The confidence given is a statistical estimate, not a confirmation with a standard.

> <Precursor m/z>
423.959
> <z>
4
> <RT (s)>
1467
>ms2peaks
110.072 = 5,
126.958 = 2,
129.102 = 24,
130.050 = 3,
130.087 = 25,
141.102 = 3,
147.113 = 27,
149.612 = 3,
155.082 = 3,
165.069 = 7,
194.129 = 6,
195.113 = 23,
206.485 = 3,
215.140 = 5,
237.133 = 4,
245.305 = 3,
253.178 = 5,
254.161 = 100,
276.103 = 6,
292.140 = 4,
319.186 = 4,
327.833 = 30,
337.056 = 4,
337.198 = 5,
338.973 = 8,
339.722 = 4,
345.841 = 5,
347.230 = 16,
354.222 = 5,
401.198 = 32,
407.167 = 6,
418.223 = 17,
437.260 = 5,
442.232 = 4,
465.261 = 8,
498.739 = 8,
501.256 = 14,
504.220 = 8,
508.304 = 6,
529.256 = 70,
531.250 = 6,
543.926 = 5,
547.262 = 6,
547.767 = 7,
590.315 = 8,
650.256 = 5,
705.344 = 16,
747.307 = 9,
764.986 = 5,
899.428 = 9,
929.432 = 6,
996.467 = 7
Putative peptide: RPM(ox)QAPPGHDQDSLK
Est. probability: 0.99
Alternatives: none in contention
Modified residues: oxidation on M3 | Chemical formula: C70H113N23O24S | Matched intensity: 71% | Bonds covered: 10 of 14 | Source protein: Golgi-associated PDZ and coiled-coil motif-containing protein (GOPC, Q9HD26) | Protein's organism: Homo sapiens
Peaks accounted for: 110.072 (imm(H)), 129.102 (y1-H2O), 130.087 (y1-NH3), 147.113 (y1), 155.082 (internal PG), 195.113 (internal PP), 237.133 (b2-NH3), 254.161 (b2), 276.103 (internal M(ox)Q), 292.140 (b5-NH3++), 337.198 (b3-CH4SO), 347.230 (y3), 401.198 (b3), 407.167 (internal PGHD), 465.261 (b4-CH4SO), 498.739 (y9++), 504.220 (internal PPGHD), 529.256 (b4), 547.262 (y10++), 547.767 (y10++ 13C), 590.315 (y5), 650.256 (internal PGHDQD), 705.344 (y6), 899.428 (y8), 996.467 (y9)

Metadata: This sample is of Homo sapiens origin. Digest: trypsin. The method of fragmentation was HCD.